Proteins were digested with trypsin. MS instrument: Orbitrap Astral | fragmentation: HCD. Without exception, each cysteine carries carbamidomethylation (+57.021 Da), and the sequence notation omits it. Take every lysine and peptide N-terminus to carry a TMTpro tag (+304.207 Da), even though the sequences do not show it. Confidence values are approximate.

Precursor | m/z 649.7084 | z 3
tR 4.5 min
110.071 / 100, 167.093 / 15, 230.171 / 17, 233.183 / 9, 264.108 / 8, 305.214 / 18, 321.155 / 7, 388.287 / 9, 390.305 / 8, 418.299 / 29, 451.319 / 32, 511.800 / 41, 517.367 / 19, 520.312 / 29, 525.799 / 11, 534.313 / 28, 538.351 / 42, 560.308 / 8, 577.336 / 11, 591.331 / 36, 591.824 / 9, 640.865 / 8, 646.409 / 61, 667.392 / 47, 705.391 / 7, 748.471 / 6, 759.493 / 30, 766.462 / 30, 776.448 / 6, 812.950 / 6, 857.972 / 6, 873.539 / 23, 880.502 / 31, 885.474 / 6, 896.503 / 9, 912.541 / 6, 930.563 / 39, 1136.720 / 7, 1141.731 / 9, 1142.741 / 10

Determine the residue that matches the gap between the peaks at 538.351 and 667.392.
Gap of 129.041 observed, consistent with residue mass 129.043 for glutamate (E).

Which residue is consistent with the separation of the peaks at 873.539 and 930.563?
It works out to 57.024, which fits glycine (G) (residue mass 57.021).

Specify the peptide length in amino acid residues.
The peptide has 12 residues.

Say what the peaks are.
110.071 is Imm-H | 305.214 is tag ion | 390.305 is a1 | 418.299 is b1 | 451.319 is y1 | 517.367 is b2 | 525.799 is b7-17^2+ | 534.313 is b7^2+ | 538.351 is y2 | 591.331 is b8^2+ | 640.865 is b9^2+ | 646.409 is b3 | 667.392 is y3 | 705.391 is b10^2+ | 759.493 is b4 | 766.462 is y4 | 873.539 is b5 | 880.502 is y5 | 912.541 is b6-18 | 930.563 is b6

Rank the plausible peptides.
LVEINGHNVESK
Confidence: high
Could also be: -

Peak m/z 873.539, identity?
For m/z 873.539, the assignment is b5: the first 5 residues (LVEIN), charge 1+.